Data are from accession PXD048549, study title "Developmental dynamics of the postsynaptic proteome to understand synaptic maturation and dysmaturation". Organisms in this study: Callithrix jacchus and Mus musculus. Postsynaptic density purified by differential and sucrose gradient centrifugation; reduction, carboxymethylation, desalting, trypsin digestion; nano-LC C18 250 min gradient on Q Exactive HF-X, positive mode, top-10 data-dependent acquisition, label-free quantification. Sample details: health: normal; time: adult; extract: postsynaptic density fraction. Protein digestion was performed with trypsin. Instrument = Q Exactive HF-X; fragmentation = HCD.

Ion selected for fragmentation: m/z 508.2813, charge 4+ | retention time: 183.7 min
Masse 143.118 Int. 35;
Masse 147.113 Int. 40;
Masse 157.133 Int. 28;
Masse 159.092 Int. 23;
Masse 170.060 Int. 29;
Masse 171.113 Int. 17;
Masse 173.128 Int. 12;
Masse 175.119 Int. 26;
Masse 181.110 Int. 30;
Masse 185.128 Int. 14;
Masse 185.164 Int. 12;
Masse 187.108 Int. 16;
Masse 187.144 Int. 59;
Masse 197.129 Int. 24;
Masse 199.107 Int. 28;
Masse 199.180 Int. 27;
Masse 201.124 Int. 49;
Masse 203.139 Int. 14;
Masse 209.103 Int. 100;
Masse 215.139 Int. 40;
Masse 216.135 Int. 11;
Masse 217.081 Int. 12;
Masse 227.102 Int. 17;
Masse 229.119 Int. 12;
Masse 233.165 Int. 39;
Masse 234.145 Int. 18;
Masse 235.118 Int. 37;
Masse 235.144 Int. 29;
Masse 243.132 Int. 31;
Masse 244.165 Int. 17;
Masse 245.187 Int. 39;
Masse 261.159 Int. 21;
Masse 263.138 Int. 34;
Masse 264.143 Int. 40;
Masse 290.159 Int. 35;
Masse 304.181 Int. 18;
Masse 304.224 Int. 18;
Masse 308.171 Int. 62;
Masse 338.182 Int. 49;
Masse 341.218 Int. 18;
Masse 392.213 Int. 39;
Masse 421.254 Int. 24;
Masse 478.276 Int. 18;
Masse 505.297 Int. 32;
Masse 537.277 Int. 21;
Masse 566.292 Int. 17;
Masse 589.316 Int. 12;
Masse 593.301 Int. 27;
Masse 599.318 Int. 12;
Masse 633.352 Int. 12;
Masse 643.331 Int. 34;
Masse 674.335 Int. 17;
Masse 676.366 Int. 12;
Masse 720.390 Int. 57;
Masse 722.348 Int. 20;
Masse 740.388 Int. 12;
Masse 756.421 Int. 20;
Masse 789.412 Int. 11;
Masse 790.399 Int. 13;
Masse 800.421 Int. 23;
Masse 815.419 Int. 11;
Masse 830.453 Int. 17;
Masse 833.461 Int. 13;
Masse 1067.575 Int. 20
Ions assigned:
147.113: y1+
234.145: y2+
392.213: y4+
505.297: y5+
633.352: y6+
720.390: y7+
833.461: y8+
1067.575: y10+
209.103: b2+
308.171: b3+
421.254: b4+
478.276: b5+
593.301: b6+
722.348: b7+
599.318: b11++
216.135: y2-H2O+
290.159: b3-H2O+
181.110: a2+
338.182: int. HLS
341.218: int. AVIG
Peptide call: HAVIGDELKPHLSQLTGSK
Probability: 99%
Chemical formula: C89H148N26O28
Calculated monoisotopic mass: 2029.0956 Da
Precursor mass error: +0.2 ppm
Cleavages seen: 14 of 18
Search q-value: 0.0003
Specificity: one end was not made by the enzyme
Order not fixed by the main ion series: H1-A2, L8-K9, P10-H11, T16-G17